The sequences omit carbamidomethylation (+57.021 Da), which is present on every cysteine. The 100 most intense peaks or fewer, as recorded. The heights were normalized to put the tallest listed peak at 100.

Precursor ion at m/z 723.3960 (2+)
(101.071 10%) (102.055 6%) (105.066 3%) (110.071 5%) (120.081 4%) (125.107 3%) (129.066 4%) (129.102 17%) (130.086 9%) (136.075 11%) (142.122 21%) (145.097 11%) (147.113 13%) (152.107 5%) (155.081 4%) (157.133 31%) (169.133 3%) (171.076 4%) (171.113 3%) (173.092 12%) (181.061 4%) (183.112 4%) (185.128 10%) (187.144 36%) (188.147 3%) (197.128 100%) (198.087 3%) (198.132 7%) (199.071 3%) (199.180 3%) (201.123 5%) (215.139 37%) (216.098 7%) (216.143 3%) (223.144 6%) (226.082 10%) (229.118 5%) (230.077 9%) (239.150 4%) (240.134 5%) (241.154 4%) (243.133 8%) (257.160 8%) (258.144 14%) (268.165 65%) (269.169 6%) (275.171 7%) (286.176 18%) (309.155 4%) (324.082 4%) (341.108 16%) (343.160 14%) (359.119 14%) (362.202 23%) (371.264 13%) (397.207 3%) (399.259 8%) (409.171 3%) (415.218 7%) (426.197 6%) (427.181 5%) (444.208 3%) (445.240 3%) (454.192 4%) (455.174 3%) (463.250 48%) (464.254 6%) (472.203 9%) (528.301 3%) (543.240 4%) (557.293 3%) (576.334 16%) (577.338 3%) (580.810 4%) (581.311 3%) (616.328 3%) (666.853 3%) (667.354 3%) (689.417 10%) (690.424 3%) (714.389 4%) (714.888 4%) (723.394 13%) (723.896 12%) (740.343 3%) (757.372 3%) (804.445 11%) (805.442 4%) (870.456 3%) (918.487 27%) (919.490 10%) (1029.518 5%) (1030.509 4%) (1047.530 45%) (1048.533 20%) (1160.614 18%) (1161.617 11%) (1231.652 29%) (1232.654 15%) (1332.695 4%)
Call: ITAIENDLITSQK - 0.99
PTMs: none | Elemental formula: C62H108N16O23 | Error: +0.1 ppm | Matched intensity: 86% | Bond coverage: 12 of 12 | Observed mass: 1444.777 Da | Residues the ladder does not order: none
Fragment ions: 101.071: Q immonium | 102.055: E immonium | 129.102: y(1)-H2O | 130.086: y(1)-NH3 | 145.097: internal TA-CO | 147.113: y(1) | 155.081: internal TA-H2O | 157.133: internal AI-CO | 173.092: internal TA | 185.128: internal AI | 187.144: a(2) | 188.147: a(2) 13C | 197.128: b(2)-H2O | 198.087: internal SQ-H2O | 198.132: b(2)-H2O 13C | 201.123: internal DL-CO | 215.139: b(2) | 216.098: internal SQ | 216.143: b(2) 13C | 229.118: internal DL | 230.077: internal ND | 243.133: internal IE | 257.160: y(2)-H2O | 258.144: y(2)-NH3 | 268.165: b(3)-H2O | 269.169: b(3)-H2O 13C | 275.171: y(2) | 286.176: b(3) | 341.108: internal END-H2O | 343.160: internal NDL | 359.119: internal END | 362.202: y(3) | 371.264: a(4) | 399.259: b(4) | 415.218: internal TAIE | 445.240: y(4)-H2O | 463.250: y(4) | 464.254: y(4) 13C | 472.203: internal IEND | 528.301: b(5) | 576.334: y(5) | 577.338: y(5) 13C | 580.810: y(10) 2+ | 581.311: y(10) 2+ 13C | 616.328: y(11) 2+ | 666.853: y(12) 2+ | 667.354: y(12) 2+ 13C | 689.417: y(6) | 690.424: y(6) 13C | 714.389: precursor-H2O 2+ | 714.888: precursor-H2O 2+ 13C | 723.394: precursor 2+ | 723.896: precursor 2+ 13C | 740.343: b(7)-NH3 | 757.372: b(7) | 804.445: y(7) | 805.442: y(7) 13C | 870.456: b(8) | 918.487: y(8) | 919.490: y(8) 13C | 1029.518: y(9)-H2O | 1030.509: y(9)-NH3 | 1047.530: y(9) | 1048.533: y(9) 13C | 1160.614: y(10) | 1161.617: y(10) 13C | 1231.652: y(11) | 1232.654: y(11) 13C | 1332.695: y(12)

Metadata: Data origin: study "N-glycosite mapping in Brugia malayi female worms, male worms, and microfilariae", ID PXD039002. The material is from Brugia malayi. Experimental condition: material: microfilariae; time: microfilariae; treatment: PNGase F deglycosylation in 18O water; extract: total tryptic peptides (no enrichment). The digestion used trypsin. MS/MS on Q Exactive, fragmentation by HCD.